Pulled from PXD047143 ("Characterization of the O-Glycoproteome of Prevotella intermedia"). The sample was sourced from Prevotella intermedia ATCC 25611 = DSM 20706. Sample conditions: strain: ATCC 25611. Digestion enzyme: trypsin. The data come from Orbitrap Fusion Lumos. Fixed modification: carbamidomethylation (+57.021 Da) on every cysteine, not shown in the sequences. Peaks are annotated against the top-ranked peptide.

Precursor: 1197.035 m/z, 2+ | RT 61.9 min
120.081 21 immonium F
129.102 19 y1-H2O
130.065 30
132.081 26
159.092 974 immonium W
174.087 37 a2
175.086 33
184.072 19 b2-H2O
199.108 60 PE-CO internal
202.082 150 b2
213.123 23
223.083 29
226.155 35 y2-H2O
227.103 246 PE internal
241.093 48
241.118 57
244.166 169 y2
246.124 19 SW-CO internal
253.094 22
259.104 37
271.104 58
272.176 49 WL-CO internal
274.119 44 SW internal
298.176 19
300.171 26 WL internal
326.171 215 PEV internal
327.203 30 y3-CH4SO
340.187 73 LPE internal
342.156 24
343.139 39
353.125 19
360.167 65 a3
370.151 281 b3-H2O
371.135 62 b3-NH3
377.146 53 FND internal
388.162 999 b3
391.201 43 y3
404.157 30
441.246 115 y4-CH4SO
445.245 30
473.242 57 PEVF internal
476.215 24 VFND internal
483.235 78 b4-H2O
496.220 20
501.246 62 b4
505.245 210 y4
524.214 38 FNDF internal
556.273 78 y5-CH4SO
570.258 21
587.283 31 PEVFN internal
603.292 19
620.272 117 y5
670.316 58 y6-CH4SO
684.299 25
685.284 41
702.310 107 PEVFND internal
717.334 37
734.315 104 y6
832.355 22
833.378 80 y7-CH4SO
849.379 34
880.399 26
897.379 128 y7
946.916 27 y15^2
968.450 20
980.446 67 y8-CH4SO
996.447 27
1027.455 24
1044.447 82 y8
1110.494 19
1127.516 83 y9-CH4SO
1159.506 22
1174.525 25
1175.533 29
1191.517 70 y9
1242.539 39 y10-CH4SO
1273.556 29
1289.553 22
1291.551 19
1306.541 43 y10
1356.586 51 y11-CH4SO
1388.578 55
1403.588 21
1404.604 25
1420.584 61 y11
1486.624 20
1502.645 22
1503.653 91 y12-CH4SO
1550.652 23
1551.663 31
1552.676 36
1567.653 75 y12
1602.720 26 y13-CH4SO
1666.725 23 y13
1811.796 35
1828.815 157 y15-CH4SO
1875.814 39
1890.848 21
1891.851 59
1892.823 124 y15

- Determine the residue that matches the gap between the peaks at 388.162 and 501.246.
  The separation is 113.084, consistent with leucine or isoleucine (L/I) at residue mass 113.084.

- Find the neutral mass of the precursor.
  2392.055 Da. Working: subtract the proton mass 1.00728 from the m/z, then multiply by 2.

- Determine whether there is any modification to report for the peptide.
  Yes, report deamidation on N15 and oxidation on M17.

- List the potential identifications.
  NSWLPEVFNDFFYNN(deam)NM(ox)PK
Certainty: fairly confident

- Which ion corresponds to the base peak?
  m/z 388.162: b3, the first 3 residues (NSW), charge 1+.

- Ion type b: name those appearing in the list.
  b2, b3 and b4.